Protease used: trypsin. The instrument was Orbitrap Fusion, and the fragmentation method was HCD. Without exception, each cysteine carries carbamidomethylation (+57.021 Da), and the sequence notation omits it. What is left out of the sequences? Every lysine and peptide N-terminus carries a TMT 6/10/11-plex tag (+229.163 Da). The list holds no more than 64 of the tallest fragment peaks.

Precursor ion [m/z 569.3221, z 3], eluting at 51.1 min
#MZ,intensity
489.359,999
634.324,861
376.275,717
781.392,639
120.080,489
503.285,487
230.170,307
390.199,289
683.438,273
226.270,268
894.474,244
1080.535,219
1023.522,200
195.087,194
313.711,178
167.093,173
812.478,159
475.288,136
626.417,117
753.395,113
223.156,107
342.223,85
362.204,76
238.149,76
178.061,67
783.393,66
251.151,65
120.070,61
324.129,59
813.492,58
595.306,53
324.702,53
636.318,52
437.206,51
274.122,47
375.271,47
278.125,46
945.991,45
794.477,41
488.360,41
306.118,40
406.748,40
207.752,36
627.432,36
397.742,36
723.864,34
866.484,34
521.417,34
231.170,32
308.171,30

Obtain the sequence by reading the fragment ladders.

Precursor m/z = 569.3221, charge = 3+, neutral mass = 1704.944 Da.

y-ion series, C-terminus onward, starting at 19.018 (water plus a proton):
y1 376.275: +357.257 = K(+229.16)
y2 489.359: +113.084 = L/I
y3 626.417: +137.058 = H
y4 683.438: +57.021 = G
y5 812.478: +129.040 = E
Whole peptide (MH+) minus the last y ion: 893.47 = a stretch of undetermined residues

In the b series, reading runs from the N-terminus and begins at a proton (1.007):
b1 390.199: +389.192 = C(+57.02) with the terminal +229.16
b2 503.285: +113.086 = L/I
b3 634.324: +131.039 = M
b4 781.392: +147.068 = F
b5 894.474: +113.082 = L/I
b6 1023.522: +129.048 = E
b7 1080.535: +57.013 = G
Final b -> MH+ less water: 607.41 = a stretch of undetermined residues

Calculated mass 1704.946 Da; matched peptide CIMFLEGHLK. The ladders do not distinguish L from I.

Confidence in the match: near certain
Peak labels:
  376.275 y1
  489.359 y2
  626.417 y3
  313.711 y3++
  683.438 y4
  342.223 y4++
  812.478 y5
  406.748 y5++
  390.199 b1
  503.285 b2
  634.324 b3
  781.392 b4
  894.474 b5
  1023.522 b6
  1080.535 b7
  794.477 y5-H2O
  397.742 y5-H2O++
  362.204 a1
  475.288 a2
  753.395 a4
  866.484 a5
  167.093 internal GH-CO
  195.087 internal GH
  223.156 internal HL-CO
  251.151 internal HL
  306.118 internal EGH-H2O
  308.171 internal GHL
  324.129 internal EGH
  120.080 F immonium
  230.170 cleaved tag